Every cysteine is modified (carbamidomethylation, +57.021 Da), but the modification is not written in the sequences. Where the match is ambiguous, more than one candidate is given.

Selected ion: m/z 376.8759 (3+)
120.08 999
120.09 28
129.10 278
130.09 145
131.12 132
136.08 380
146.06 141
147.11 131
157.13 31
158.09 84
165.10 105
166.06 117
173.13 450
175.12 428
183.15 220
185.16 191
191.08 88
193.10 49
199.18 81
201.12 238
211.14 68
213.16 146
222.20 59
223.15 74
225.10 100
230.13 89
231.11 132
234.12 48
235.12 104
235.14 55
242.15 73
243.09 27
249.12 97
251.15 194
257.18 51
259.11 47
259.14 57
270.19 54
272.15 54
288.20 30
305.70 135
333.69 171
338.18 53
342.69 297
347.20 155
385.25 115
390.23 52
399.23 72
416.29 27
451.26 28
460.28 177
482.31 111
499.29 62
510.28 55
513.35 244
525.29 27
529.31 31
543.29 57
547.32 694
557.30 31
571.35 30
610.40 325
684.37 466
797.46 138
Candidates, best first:
  MSLIHSIATR - 99%
Modified residues: none | Elemental formula: C48H85N15O14S | Theoretical neutral mass: 1127.6121 Da | Bond coverage: 7 of 9 | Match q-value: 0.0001 | Organism: Mus musculus
What each peak is:
| m/z | ion |
|---|---|
| 158.09 | y1-17 |
| 165.10 | y3-18^2 |
| 175.12 | y1 |
| 191.08 | a2 |
| 259.14 | y2-17 |
| 333.69 | y6-18^2 |
| 338.18 | internal-IHS |
| 342.69 | y6^2 |
| 347.20 | y3 |
| 390.23 | y7-18^2 |
| 399.23 | y7^2 |
| 460.28 | y4 |
| 499.29 | y9^2 |
| 529.31 | y5-18 |
| 547.32 | y5 |
| 684.37 | y6 |
| 797.46 | y7 |

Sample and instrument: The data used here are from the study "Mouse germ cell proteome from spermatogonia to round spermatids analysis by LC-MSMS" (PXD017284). Organism of origin: Mus musculus. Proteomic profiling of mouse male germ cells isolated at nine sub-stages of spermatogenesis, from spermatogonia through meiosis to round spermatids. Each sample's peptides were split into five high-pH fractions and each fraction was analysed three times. The peptides come from proteins digested with trypsin. Instrument: Q Exactive HF, HCD.